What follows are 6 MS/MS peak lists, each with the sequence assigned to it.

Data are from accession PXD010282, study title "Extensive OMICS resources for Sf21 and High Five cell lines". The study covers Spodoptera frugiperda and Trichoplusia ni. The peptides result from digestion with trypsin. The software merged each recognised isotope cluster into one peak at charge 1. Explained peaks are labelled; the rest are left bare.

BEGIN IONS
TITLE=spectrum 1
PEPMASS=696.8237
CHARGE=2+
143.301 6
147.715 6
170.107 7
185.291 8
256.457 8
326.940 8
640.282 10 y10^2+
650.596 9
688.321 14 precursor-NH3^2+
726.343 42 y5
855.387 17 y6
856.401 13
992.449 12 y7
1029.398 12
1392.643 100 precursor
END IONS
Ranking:
1. LSEAHEWNHNR (90%)

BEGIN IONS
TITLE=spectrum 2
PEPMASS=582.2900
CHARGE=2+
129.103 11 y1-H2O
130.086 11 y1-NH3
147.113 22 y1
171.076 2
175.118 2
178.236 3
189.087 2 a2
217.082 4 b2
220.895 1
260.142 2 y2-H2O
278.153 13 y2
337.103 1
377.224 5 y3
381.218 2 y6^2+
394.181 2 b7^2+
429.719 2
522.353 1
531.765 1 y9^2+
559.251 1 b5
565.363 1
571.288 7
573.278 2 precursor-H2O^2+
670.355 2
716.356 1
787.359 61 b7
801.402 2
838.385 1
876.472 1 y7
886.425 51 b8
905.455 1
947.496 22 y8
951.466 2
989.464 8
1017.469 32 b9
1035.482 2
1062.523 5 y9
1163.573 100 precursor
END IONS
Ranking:
1. TDADRLDVMK (99%)

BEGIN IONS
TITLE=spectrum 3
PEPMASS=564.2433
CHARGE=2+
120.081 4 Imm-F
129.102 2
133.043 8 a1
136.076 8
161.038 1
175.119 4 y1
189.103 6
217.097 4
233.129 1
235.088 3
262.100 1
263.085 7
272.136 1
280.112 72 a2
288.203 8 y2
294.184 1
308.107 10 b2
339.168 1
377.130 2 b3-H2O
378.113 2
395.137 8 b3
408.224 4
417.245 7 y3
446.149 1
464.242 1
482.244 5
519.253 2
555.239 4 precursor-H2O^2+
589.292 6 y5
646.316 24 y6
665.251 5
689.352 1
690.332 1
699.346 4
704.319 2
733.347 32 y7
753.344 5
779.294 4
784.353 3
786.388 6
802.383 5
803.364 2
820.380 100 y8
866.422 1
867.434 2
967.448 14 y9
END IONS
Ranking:
1. C(+57.02)FSSGGDELR (99%)

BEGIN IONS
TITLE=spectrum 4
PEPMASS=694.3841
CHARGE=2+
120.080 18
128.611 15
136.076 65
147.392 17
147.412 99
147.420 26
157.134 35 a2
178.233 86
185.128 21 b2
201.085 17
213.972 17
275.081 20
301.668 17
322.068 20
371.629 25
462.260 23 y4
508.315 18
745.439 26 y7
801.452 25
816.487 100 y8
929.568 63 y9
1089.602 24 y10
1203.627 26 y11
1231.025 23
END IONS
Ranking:
1. ALNC(+57.02)LAGLISIDK (99%)

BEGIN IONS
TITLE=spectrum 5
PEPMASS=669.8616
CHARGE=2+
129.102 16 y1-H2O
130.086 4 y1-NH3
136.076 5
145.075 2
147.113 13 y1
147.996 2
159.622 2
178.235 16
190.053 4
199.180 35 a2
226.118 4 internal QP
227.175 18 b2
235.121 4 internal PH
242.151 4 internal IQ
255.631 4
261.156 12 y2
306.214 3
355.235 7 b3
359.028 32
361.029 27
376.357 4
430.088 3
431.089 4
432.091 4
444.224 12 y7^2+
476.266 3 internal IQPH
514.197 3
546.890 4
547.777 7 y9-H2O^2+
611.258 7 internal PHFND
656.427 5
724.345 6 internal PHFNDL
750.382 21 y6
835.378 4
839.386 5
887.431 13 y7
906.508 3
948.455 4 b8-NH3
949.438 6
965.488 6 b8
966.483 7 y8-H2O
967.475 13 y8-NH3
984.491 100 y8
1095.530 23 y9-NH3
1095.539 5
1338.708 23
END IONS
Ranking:
1. LIQPHFNDLNK (99%)

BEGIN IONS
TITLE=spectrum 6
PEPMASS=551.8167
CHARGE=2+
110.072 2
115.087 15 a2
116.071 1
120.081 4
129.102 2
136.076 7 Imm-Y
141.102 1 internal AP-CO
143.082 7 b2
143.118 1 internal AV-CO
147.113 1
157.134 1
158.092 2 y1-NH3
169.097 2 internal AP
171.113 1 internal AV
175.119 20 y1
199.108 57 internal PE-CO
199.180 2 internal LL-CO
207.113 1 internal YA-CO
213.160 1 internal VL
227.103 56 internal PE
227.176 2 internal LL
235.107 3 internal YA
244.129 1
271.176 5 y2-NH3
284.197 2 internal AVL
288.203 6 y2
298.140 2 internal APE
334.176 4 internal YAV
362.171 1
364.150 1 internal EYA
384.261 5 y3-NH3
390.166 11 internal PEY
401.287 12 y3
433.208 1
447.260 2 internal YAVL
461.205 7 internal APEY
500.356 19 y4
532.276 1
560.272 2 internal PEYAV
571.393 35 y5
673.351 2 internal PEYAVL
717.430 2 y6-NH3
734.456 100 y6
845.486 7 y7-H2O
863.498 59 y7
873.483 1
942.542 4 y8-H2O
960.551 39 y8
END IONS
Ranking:
1. AAPEYAVLLR (99%)